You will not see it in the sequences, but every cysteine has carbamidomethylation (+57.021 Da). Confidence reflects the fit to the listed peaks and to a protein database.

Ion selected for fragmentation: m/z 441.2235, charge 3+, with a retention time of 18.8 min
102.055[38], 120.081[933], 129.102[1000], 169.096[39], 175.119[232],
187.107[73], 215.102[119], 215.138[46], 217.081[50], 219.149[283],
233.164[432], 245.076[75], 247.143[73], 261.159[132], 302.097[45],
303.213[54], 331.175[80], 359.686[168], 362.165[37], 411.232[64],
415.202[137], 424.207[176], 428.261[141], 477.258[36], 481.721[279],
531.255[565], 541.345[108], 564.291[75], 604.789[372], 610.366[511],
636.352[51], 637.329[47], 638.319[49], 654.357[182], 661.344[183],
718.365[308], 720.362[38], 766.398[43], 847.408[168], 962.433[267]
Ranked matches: unknown

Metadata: Protease: trypsin. Fragment ions were generated by HCD.